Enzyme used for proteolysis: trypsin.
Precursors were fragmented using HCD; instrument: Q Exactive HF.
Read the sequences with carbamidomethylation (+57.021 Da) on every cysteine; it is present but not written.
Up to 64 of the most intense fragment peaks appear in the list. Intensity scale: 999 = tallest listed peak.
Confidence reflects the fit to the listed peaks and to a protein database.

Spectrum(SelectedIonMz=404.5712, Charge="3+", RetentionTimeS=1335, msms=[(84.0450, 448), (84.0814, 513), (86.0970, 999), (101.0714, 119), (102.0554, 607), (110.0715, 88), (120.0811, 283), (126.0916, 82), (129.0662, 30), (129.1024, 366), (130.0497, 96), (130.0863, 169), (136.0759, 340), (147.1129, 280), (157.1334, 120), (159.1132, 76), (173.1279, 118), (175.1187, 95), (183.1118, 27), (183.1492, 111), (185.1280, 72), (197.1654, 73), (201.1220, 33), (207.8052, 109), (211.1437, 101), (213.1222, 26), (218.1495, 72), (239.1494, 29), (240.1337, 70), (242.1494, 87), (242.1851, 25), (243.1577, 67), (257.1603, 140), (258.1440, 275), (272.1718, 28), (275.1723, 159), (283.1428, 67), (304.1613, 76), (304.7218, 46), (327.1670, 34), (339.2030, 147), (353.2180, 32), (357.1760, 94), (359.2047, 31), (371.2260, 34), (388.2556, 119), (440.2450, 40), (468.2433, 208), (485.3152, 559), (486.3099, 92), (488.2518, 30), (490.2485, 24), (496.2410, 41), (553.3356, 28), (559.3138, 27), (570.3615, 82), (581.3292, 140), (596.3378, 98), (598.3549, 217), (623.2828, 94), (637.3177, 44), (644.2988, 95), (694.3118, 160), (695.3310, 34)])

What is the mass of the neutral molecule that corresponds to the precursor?
Evaluating 3 × (m/z − 1.00728) gives 1210.692 Da.

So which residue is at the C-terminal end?
K = lysine.

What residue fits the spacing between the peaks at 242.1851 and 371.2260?
The gap amounts to 129.0409; the matching residue is glutamate (E) at residue mass 129.0426.

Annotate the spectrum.
84.0450 E-H2O immonium, 84.0814 K-NH3 immonium, 86.0970 L/I immonium, 101.0714 Q immonium, 102.0554 E immonium, 129.1024 y1-H2O, 130.0863 y1-NH3, 147.1129 y1, 242.1851 b2, 243.1577 y4++, 257.1603 y2-H2O, 258.1440 y2-NH3, 275.1723 y2, 339.2030 internal PLQ, 353.2180 b3-H2O, 357.1760 internal IEN, 371.2260 b3, 388.2556 y3, 468.2433 b4-NH3, 485.3152 y4, 570.3615 a5, 581.3292 b5-NH3, 596.3378 y5-H2O, 598.3549 b5

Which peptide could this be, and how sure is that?
KIENLEPLQK
Chance of being right: 0.99
Other possibilities: nothing close

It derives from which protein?
Dynein axonemal assembly factor 1 (DNAAF1, Q8NEP3), residues 165 to 174.

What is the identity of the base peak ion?
The peak at m/z 86.0970 is L/I immonium: the immonium ion of leucine or isoleucine.

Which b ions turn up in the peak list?
b2, b3 and b5.